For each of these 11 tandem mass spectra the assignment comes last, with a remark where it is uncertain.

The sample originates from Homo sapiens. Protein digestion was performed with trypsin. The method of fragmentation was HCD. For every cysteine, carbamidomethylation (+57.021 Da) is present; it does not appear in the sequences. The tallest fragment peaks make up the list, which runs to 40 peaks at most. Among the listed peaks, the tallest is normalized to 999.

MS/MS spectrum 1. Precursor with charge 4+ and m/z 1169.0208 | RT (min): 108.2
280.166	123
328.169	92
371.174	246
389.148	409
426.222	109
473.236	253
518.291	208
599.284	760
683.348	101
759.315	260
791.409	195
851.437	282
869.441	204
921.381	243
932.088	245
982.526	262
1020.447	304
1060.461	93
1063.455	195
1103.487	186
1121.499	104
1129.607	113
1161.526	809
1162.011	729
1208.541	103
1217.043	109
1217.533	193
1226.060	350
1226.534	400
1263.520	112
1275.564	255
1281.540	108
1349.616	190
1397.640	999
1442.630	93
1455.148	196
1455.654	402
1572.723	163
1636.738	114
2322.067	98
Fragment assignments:
b3-H2O: 328.169
internal CPI: 371.174
internal CLD: 389.148
internal LDPF: 473.236
y5: 518.291
internal PICLD: 599.284
y7: 791.409
b7: 921.381
y24 3+: 932.088
b8: 1020.447
y18 2+: 1063.455
b9-H2O: 1103.487
b9: 1121.499
y20 2+: 1161.526
y10: 1208.541
y21-H2O 2+: 1217.043
y21-NH3 2+: 1217.533
y21 2+: 1226.060
b10-H2O: 1263.520
y22 2+: 1275.564
b10: 1281.540
y24 2+: 1397.640
y12: 1442.630
y25 2+: 1455.148
y25 2+ isotope: 1455.654
y14: 1636.738
y20: 2322.067
Potential peptides:
#1 LTMMWEEVTCPICLDPFVEPVSIECGHSFCQECISQVGK (prob. 0.90)
Theoretical neutral mass: 4672.0585 Da | Matched intensity: 71%

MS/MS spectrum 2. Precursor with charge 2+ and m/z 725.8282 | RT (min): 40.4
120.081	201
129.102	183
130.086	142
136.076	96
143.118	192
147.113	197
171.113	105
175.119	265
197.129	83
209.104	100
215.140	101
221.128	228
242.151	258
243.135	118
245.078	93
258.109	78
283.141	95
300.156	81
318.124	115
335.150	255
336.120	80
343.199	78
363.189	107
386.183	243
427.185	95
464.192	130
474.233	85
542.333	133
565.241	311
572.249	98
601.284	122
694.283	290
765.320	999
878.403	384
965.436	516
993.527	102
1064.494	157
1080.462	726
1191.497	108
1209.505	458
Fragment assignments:
internal GL-CO: 143.118
internal GL: 171.113
y1: 175.119
internal LE-CO: 215.140
b3: 242.151
internal LE: 243.135
internal EN[+0.9840]: 245.078
internal GLE: 300.156
y2-NH3: 318.124
y2: 335.150
y3: 464.192
y4: 565.241
y5: 694.283
y6: 765.320
y7: 878.403
y8: 965.436
y9: 1080.462
y10-H2O: 1191.497
y10: 1209.505
Potential peptides:
#1 AGLEN[+0.9840]SLAETECR (prob. 0.99)
Theoretical neutral mass: 1449.6406 Da | Matched intensity: 67%

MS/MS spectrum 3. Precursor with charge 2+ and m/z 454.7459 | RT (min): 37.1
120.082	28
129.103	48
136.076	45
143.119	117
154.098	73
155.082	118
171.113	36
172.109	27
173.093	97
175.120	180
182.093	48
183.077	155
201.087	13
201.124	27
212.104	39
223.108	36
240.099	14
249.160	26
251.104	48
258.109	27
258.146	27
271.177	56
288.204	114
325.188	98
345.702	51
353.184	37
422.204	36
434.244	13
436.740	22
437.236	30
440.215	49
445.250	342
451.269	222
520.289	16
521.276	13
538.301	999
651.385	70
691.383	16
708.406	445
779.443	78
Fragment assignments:
immonium Y: 136.076
internal GL-CO: 143.119
internal GL: 171.113
a2: 173.093
y1: 175.120
b2-H2O: 183.077
b2: 201.087
internal LS: 201.124
internal SY-CO: 223.108
b3-H2O: 240.099
internal SY: 251.104
b3: 258.109
internal GLS: 258.146
y2-NH3: 271.177
y2: 288.204
y6-H2O 2+: 345.702
b4-H2O: 353.184
y3-NH3: 434.244
b5-H2O: 440.215
y3: 451.269
y4-H2O: 520.289
y4-NH3: 521.276
y4: 538.301
y5: 651.385
y6-NH3: 691.383
y6: 708.406
y7: 779.443
Potential peptides:
#1 Q[+0.9840]AGLSYIR (prob. 0.99)
Theoretical neutral mass: 907.4763 Da | Matched intensity: 76%

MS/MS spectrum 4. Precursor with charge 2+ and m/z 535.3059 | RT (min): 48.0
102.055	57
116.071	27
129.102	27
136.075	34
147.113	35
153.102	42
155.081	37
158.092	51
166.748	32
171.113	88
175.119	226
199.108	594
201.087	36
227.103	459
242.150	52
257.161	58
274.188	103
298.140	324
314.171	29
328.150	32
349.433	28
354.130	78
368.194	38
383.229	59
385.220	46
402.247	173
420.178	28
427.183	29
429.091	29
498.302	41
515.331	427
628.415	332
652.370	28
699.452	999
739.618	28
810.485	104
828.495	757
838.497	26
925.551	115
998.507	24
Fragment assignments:
immonium E: 102.055
y1-NH3: 158.092
y1: 175.119
internal PE-CO: 199.108
internal EA: 201.087
internal PE: 227.103
internal LQ: 242.150
y2-NH3: 257.161
y2: 274.188
internal PEA: 298.140
internal EAL: 314.171
y3-NH3: 385.220
y3: 402.247
y4-NH3: 498.302
y4: 515.331
y5: 628.415
internal PEALLQ: 652.370
y6: 699.452
y7-H2O: 810.485
y7: 828.495
y8: 925.551
Potential peptides:
#1 [+43.0058]-TPEALLQVR (prob. 0.99)
Theoretical neutral mass: 1068.5928 Da | Matched intensity: 87%

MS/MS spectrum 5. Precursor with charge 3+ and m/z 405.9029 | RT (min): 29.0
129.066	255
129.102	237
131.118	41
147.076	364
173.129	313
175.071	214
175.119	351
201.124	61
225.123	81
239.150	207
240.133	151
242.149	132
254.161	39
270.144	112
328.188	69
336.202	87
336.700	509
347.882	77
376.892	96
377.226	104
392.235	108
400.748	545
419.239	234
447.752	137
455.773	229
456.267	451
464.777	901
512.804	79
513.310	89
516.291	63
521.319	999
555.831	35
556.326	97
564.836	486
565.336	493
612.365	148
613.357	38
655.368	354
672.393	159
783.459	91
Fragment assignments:
a2: 147.076
internal SL-CO: 173.129
b2: 175.071
y1: 175.119
internal SL: 201.124
internal LQ: 242.149
internal PR: 254.161
b3-H2O: 270.144
y5-NH3 2+: 328.188
y5 2+: 336.700
y8 3+: 347.882
y9 3+: 376.892
y9 3+ isotope: 377.226
y6-NH3 2+: 392.235
y6 2+: 400.748
y3: 419.239
y7-NH3 2+: 456.267
y7 2+: 464.777
y8-NH3 2+: 512.804
y8-NH3 2+ isotope: 513.310
y8 2+: 521.319
y9-H2O 2+: 555.831
y9-NH3 2+: 556.326
y9 2+: 564.836
y9 2+ isotope: 565.336
y5-NH3: 655.368
y5: 672.393
y6-NH3: 783.459
Potential peptides:
#1 SSLQKPRPFR (prob. 0.99)
Theoretical neutral mass: 1214.6884 Da | Matched intensity: 82%

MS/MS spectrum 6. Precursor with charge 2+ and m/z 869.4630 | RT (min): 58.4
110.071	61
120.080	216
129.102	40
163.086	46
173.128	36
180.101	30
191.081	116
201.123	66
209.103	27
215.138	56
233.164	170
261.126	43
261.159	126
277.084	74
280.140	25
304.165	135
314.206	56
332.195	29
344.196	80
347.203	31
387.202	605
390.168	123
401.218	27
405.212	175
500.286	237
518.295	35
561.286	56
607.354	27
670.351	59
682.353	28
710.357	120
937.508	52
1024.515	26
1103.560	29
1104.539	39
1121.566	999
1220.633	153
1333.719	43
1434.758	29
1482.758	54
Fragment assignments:
immonium H: 110.071
immonium F: 120.080
a1: 163.086
b1: 191.081
internal IT: 215.138
b2: 304.165
internal TLV: 314.206
y3: 347.203
b3-H2O: 387.202
b3: 405.212
b4-H2O: 500.286
b4: 518.295
y10 2+: 561.286
y6: 710.357
y9: 1024.515
y10-H2O: 1103.560
y10-NH3: 1104.539
y10: 1121.566
y11: 1220.633
y12: 1333.719
y13: 1434.758
Potential peptides:
#1 [+43.0058]-FITLVPSNLPHEATR (prob. 0.99)
Theoretical neutral mass: 1736.9210 Da | Matched intensity: 75%

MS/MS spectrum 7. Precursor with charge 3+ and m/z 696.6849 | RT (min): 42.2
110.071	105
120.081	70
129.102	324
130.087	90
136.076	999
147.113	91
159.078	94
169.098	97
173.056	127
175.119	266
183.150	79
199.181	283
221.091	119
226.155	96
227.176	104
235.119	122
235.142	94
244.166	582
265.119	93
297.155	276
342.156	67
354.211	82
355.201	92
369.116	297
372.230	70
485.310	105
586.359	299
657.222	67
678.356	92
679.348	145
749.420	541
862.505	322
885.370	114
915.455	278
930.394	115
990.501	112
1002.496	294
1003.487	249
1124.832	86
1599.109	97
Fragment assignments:
immonium H: 110.071
y1-H2O: 129.102
y1-NH3: 130.087
immonium Y: 136.076
y1: 147.113
internal PA: 169.098
b2: 221.091
y2-H2O: 226.155
internal PH: 235.119
y2: 244.166
internal YT: 265.119
internal PAQ: 297.155
y3-NH3: 355.201
y3: 372.230
y4: 485.310
y5: 586.359
y6: 749.420
y7: 862.505
Potential peptides:
#1 YGMNPHQTPAQLYTLQPK isolated at M+1 (prob. 0.60)
#2 YGMN[+0.9840]PHQTPAQLYTLQPK (prob. 0.15)
#3 YGMNPHQ[+0.9840]TPAQLYTLQPK (prob. 0.10)

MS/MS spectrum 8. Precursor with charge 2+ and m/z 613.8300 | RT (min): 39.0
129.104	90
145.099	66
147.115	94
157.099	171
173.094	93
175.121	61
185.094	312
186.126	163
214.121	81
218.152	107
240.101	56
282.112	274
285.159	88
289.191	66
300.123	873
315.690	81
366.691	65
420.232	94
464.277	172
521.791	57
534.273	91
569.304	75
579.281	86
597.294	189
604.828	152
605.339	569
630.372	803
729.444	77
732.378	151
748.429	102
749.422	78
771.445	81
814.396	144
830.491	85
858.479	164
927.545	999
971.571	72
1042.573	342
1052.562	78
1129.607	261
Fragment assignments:
y1-H2O: 129.104
y1: 147.115
a2: 157.099
b2: 185.094
y2: 218.152
b3-H2O: 282.112
y3: 289.191
b3: 300.123
y6 2+: 315.690
y4: 420.232
y9 2+: 464.277
y10 2+: 521.791
a6: 569.304
b6-H2O: 579.281
b6: 597.294
parent-H2O 2+: 604.828
y6: 630.372
y7: 729.444
y8: 830.491
y9: 927.545
y10: 1042.573
y11: 1129.607
Potential peptides:
#1 PSDPTVPLMAAK (prob. 0.99)
Theoretical neutral mass: 1225.6377 Da | Matched intensity: 71%

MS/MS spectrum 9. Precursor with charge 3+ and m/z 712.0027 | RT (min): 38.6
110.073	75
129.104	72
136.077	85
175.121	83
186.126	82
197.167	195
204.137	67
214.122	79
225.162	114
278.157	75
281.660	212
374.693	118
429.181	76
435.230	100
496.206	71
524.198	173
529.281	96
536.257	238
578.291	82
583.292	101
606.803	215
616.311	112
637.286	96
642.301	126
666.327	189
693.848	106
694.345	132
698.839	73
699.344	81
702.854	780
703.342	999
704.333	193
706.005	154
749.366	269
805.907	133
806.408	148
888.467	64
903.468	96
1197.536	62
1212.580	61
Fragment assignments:
immonium H: 110.073
y1: 175.121
y5 2+: 281.660
y7 2+: 374.693
a5: 496.206
b5: 524.198
y10 2+: 536.257
b6: 637.286
y12 2+: 642.301
y13 2+: 698.839
y13 2+ isotope: 699.344
parent-H2O 3+: 706.005
y14 2+: 749.366
y15 2+: 805.907
y15 2+ isotope: 806.408
Potential peptides:
#1 [-17.0265]-QSGMHLTLPDAHDADSGSRR (prob. 0.90)
Theoretical neutral mass: 2132.9658 Da | Matched intensity: 33%

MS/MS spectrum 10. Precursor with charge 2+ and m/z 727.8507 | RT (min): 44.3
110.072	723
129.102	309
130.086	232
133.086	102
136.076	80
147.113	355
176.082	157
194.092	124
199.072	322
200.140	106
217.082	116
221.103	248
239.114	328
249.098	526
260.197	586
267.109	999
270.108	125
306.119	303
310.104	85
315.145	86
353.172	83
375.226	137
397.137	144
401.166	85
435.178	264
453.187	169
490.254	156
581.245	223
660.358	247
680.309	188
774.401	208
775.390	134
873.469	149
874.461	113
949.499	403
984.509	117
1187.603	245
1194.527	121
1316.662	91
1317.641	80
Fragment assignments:
immonium H: 110.072
y1-H2O: 129.102
y1-NH3: 130.086
y1: 147.113
a2: 239.114
b2-H2O: 249.098
y2: 260.197
b2: 267.109
internal WQ: 315.145
y3: 375.226
internal GLDD: 401.166
b3-H2O: 435.178
b3: 453.187
y4: 490.254
b4: 581.245
y6: 660.358
b5: 680.309
y7: 774.401
y8: 873.469
y9-NH3: 984.509
y10: 1187.603
b10: 1194.527
y11: 1316.662
Potential peptides:
#1 HEWQVNGLDDIK isolated at M+1 (prob. 0.85)
Theoretical neutral mass: 1452.6997 Da | Matched intensity: 71%

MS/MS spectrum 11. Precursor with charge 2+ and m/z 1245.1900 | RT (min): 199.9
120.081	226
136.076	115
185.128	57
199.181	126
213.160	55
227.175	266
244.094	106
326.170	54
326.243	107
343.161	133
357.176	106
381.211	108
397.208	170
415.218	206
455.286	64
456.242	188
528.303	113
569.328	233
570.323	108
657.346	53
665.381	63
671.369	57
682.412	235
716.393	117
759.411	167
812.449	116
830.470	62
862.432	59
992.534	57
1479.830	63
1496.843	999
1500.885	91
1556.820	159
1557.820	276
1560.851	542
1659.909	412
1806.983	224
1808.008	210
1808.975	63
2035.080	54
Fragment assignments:
immonium F: 120.081
immonium Y: 136.076
a2: 199.181
internal IV: 213.160
b2: 227.175
internal EN: 244.094
b3: 326.243
internal VEN: 343.161
internal ENL: 357.176
y3: 381.211
b4: 455.286
internal IVEN: 456.242
b5: 569.328
b6-NH3: 665.381
b6: 682.412
y6: 759.411
b7-NH3: 812.449
b8: 992.534
y13-NH3: 1479.830
y13: 1496.843
y14: 1659.909
y15: 1806.983
Potential peptides:
#1 IIVENLFYPVTLDVLHQIFSK isolated at M+1 (prob. 0.85)
Theoretical neutral mass: 2487.3777 Da | Matched intensity: 63%